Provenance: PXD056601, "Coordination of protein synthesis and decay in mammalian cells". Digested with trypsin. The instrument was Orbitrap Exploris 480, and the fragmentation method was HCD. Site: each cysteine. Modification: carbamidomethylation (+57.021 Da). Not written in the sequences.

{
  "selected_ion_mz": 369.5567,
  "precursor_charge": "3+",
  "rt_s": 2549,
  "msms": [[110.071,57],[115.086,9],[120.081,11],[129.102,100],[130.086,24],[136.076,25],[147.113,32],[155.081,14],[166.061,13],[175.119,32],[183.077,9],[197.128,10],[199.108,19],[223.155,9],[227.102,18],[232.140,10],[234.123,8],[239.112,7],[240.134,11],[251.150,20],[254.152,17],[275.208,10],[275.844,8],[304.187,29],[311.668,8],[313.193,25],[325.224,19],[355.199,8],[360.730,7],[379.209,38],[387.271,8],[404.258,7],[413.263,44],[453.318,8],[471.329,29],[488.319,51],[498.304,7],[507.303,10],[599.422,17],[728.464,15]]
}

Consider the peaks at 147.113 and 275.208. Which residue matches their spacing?
For a gap of 128.095, the match is lysine (K), with residue mass 128.095.

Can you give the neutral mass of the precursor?
In daltons, 1105.648, from (m/z − 1.00728) × 3.

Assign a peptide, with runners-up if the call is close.
(-17.03)-QAVPEKPVKK
Conf.: 99%
Not ruled out: none close

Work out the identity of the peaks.
129.10 (y1-H2O) | 130.09 (y1-NH3) | 147.11 (y1) | 155.08 (a2) | 183.08 (b2) | 254.15 (a3) | 275.21 (y2) | 275.84 (y7^3+) | 325.22 (int. KPV) | 355.20 (int. PEK) | 404.26 (y7-H2O^2+) | 413.26 (y7^2+) | 453.32 (y4-H2O) | 471.33 (y4) | 599.42 (y5) | 728.46 (y6)